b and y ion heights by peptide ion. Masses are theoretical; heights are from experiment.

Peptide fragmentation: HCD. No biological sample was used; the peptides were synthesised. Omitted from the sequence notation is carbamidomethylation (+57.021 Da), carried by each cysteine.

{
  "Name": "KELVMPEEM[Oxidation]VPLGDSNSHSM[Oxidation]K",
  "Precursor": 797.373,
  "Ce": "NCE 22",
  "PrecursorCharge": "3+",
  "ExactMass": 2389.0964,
  "masses": [470.297, 552.259, 594.769, 601.338, 601.793, 895.390, 960.910, 978.395, 1103.511, 1131.508, 1188.531, 1202.580],
  "heights": [18, 27, 100, 36, 18, 45, 18, 18, 18, 9, 73, 36],
  "assignment": ["b4+", "b9++", "y11++", "b5+", "b10++", "y16++", "y17++", "y9+", "b9+", "y20++", "y11+", "b10+"]
}

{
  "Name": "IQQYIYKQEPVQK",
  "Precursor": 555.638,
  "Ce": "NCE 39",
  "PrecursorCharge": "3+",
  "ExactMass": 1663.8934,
  "masses": [147.113, 236.150, 242.150, 275.171, 370.208, 374.240, 428.748, 471.293, 510.280, 533.272, 566.822, 600.335, 648.353, 712.383, 728.394, 809.419, 856.489, 1019.552, 1132.636, 1295.699],
  "heights": [32, 3, 38, 37, 14, 10, 9, 100, 8, 8, 3, 14, 3, 8, 22, 1, 23, 31, 11, 5],
  "assignment": ["y1+", "y4++", "b2+", "y2+", "b3+", "y3+", "y7++", "y4+", "y8++", "b4+", "y9++", "y5+", "y10++", "y11++", "y6+", "b6+", "y7+", "y8+", "y9+", "y10+"]
}

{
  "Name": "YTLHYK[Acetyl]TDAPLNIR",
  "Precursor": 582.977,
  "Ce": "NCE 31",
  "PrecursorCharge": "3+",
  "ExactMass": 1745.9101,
  "masses": [175.119, 265.118, 288.203, 306.695, 342.214, 402.246, 424.719, 515.261, 515.330, 532.756, 568.275, 612.383, 678.325, 683.420, 685.365, 741.907, 792.431, 798.447, 848.430, 899.495, 949.478, 1064.505, 1069.600, 1135.542, 1232.663],
  "heights": [5, 5, 1, 42, 3, 16, 4, 7, 27, 8, 1, 100, 8, 23, 12, 4, 6, 13, 11, 9, 1, 15, 3, 8, 7],
  "assignment": ["y1+", "b2+", "y2+", "y5++", "y6++", "y3+", "b6++", "b4+", "y4+", "b8++", "b9++", "y5+", "b5+", "y6+", "y11++", "y12++", "y13++", "y7+", "b6+", "y8+", "b7+", "b8+", "y9+", "b9+", "y10+"]
}

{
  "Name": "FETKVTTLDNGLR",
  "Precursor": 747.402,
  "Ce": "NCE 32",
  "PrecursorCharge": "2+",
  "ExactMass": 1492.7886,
  "masses": [175.119, 277.118, 345.224, 378.166, 459.267, 506.261, 558.822, 574.294, 575.293, 605.329, 609.346, 673.867, 687.378, 706.377, 788.426, 889.474, 988.542, 1035.536, 1116.637, 1217.685],
  "heights": [7, 22, 3, 10, 26, 5, 11, 10, 2, 23, 20, 3, 10, 4, 23, 100, 69, 2, 11, 11],
  "assignment": ["y1+", "b2+", "y3+", "b3+", "y4+", "b4+", "y10++", "y5+", "b10++", "b5+", "y11++", "y12++", "y6+", "b6+", "y7+", "y8+", "y9+", "b9+", "y10+", "y11+"]
}